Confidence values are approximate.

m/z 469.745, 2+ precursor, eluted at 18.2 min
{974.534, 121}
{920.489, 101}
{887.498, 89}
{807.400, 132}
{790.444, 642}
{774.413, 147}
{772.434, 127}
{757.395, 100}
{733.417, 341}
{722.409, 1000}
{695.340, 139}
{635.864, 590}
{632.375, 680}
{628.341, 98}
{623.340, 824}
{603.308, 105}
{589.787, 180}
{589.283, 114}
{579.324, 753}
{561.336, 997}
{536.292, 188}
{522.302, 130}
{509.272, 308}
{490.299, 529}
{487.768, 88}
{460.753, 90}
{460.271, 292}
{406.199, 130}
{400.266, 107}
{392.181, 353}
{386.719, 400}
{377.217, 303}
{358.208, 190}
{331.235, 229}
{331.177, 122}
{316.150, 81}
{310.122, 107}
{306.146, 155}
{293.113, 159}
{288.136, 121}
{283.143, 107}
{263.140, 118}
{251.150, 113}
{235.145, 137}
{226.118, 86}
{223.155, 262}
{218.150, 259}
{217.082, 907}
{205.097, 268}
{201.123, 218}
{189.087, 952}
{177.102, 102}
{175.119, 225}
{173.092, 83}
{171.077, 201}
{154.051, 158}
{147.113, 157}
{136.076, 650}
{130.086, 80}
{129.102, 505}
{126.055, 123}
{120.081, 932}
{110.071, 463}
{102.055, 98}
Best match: SEVYEIAK
Chance of being right: 99%
Next best: none
PTMs: none | Chemical formula: C42H67N9O15 | Backbone bonds with an ion: 5 of 7 | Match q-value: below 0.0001
Identified fragments: {"immonium E": 102.055, "y(1)-H2O": 129.102, "y(1)-NH3": 130.086, "immonium Y": 136.076, "y(1)": 147.113, "a(2)": 189.087, "y(2)-NH3": 201.123, "b(2)": 217.082, "y(2)": 218.150, "b(3)": 316.150, "y(3)": 331.235, "internal EVY": 392.181, "internal YEI": 406.199, "y(5)": 623.340, "y(6)": 722.409}
Likely also present: FGTAAITTR/2 at m/z 469.26, with y(1) 175.119, b(2) 205.097, b(3) 306.146, y(3) 377.217, y(4) 490.299, y(5) 561.336, y(6) 632.375, y(7) 733.417, y(8) 790.444

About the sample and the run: Species in the dataset: Cellulophaga lytica and Pseudosulfitobacter pseudonitzschiae. The study examines how coculture on agar affects the proteomes of the marine bacteria Pseudosulfitobacter pseudonitzschiae SW and Cellulophaga lytica PlyA2, which interact through microbial hitchhiking. Monocultures of each strain and cocultures were grown on rich marine agar, with four biological replicate plates per condition, and analysed by label-free shotgun proteomics. The sample: material: cells from agar colonies; medium: RMAR agar (1.2% agar). The protein sample was treated with trypsin for digestion. Fragmentation by HCD; spectra measured on Orbitrap Exploris 480.